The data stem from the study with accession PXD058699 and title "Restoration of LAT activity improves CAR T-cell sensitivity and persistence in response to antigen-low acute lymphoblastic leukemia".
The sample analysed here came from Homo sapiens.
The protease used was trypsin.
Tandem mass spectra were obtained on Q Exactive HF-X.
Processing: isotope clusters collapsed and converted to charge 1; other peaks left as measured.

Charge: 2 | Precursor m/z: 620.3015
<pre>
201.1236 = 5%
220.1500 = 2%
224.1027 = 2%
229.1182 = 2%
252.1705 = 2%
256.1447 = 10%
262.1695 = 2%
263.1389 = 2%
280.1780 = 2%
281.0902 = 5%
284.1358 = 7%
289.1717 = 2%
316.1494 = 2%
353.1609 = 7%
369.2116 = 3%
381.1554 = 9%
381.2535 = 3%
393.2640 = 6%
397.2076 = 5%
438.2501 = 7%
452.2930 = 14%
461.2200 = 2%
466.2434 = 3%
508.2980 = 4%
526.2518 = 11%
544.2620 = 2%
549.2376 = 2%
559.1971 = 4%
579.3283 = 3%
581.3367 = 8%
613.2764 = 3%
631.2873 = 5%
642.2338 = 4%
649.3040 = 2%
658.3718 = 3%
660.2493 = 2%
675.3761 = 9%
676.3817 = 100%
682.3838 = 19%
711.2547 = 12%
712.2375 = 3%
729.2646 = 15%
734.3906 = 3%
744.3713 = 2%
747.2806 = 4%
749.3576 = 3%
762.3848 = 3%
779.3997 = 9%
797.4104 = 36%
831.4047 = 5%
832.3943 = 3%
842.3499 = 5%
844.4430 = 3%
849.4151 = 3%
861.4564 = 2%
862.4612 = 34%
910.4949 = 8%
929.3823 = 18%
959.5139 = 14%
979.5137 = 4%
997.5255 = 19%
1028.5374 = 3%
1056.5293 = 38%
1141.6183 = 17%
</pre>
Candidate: LS[Phospho]PWPADLEK[Label:2H(4)]
Estimated probability: 0.99
Close rivals: none
Formula: C54H79[2H]4N12O19P | Theoretical neutral mass: 1238.5886 Da | Matched intensity: 36% | Protein match: 5' exonuclease Apollo (DCLRE1B, Q9H816) | Position in protein: 378-387 | Species: Homo sapiens | Measured neutral mass: 1238.588 Da | Stretches of unproven order: L1-S2, A6-D7, E9-K10
Explained peaks: 262.1695 [y(2)-H2O], 280.1780 [y(2)], 281.0902 [b(2)], 393.2640 [y(3)], 397.2076 [int(PADL)], 466.2434 [b(4)-H3PO4], 526.2518 [int(PADLE)], 579.3283 [y(5)], 658.3718 [y(6)-H2O], 676.3817 [y(6)], 749.3576 [b(7)-H3PO4], 844.4430 [y(7)-H2O], 862.4612 [y(7)], 959.5139 [y(8)], 1028.5374 [y(9)-H3PO4]